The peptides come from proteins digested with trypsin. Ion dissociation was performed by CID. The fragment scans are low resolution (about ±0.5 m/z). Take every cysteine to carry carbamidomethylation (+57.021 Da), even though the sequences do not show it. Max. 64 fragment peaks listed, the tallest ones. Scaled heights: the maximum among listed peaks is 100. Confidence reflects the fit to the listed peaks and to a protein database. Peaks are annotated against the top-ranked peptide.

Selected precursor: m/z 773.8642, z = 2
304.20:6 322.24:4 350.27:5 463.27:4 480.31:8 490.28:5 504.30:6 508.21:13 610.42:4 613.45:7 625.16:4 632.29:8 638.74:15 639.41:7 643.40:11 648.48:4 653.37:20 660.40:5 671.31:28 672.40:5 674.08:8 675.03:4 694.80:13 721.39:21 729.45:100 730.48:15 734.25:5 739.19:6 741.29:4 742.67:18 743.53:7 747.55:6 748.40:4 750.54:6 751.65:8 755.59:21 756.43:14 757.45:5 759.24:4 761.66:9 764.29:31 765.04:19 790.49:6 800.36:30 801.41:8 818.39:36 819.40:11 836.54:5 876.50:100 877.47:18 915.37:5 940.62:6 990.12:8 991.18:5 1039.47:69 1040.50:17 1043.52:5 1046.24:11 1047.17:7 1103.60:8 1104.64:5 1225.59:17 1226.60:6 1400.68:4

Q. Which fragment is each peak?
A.
| m/z | ion |
|---|---|
| 504.30 | y4+ |
| 632.29 | y6+ |
| 729.45 | y7+ |
| 876.50 | y8+ |
| 1039.47 | y9+ |
| 1225.59 | y10+ |
| 613.45 | y10++ |
| 694.80 | y11++ |
| 322.24 | b3+ |
| 508.21 | b4+ |
| 671.31 | b5+ |
| 818.39 | b6+ |
| 915.37 | b7+ |
| 1043.52 | b9+ |
| 1400.68 | b12+ |
| 304.20 | b3-H2O+ |
| 490.28 | b4-H2O+ |
| 653.37 | b5-H2O+ |
| 800.36 | b6-H2O+ |
| 480.31 | a4+ |
| 643.40 | a5+ |
| 765.04 | precursor-H2O++ |
| 672.40 | b5+ isotope |
| 730.48 | y7+ isotope |
| 801.41 | b6-H2O+ isotope |
| 819.40 | b6+ isotope |
| 877.47 | y8+ isotope |
| 1040.50 | y9+ isotope |
| 1226.60 | y10+ isotope |

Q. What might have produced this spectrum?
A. GTYWYFPGADELK, very strong

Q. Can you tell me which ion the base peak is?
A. m/z 876.50 represents y8+, namely the last 8 residues (FPGADELK), charge 1+.

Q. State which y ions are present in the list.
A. y4, y6, y7, y8, y9, y10 and y11.

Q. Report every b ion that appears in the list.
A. b3, b4, b5, b6, b7, b9 and b12.

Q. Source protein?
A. Deferrochelatase/peroxidase YfeX (A0A8W8IQC9), residues 358 to 370 (not unique: other genes encoding it, 9).